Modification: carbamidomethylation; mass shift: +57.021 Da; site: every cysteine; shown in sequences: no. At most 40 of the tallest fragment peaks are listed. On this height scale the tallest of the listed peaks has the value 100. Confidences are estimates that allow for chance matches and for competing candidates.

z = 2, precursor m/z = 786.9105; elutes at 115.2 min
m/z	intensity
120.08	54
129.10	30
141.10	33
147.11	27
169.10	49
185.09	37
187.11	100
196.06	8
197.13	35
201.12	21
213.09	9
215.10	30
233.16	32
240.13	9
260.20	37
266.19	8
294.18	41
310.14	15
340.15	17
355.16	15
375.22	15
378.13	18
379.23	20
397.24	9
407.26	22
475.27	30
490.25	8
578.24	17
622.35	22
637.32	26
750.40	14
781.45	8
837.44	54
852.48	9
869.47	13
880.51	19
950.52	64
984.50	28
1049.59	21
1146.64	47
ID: DVDPPVISLFDDLK
ID confidence: very strong
Theoretical neutral mass: 1571.8083 Da
Intensity explained: 71%
Backbone bonds with an ion: 12 of 13
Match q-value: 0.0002
Source protein: Fimbrin (SAC6, P32599)
Position in protein: 425-438
Precursor neutral mass: 1571.806 Da
Specificity: one end was not made by the enzyme
Residues the ladder does not order: D1-V2
What each peak is: 120.08: immonium F, 129.10: y_1-H2O, 147.11: y_1, 185.09: int(DP-CO), 187.11: a_2, 197.13: int(PV), 201.12: int(IS), 213.09: int(DP), 215.10: b_2, 260.20: y_2, 294.18: int(PPV), 310.14: int(DPP), 375.22: y_3, 378.13: int(FDD), 397.24: int(PVIS), 407.26: int(PPVI), 490.25: y_4, 622.35: y_11++, 637.32: y_5, 750.40: y_6, 837.44: y_7, 950.52: y_8, 1049.59: y_9, 1146.64: y_10

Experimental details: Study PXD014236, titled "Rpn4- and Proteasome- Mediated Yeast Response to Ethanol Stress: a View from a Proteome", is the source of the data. Source organism: Saccharomyces cerevisiae. Baker's yeast strains (wild type, RPN4 deletion, and reduced-proteasome PRE1 promoter mutant) were exposed briefly to ethanol. The proteomes were compared to see how the ubiquitin-proteasome system and Rpn4 shape the ethanol stress response. Cells lysed by sonication in ProteaseMAX, reduced, alkylated, trypsin digested, desalted on Oasis HLB. Nano LC C18 (120 min gradient) on Q Exactive HF, DDA top 15. The sample: medium: YPD. Protease for the digest: trypsin. Instrument used: Q Exactive HF.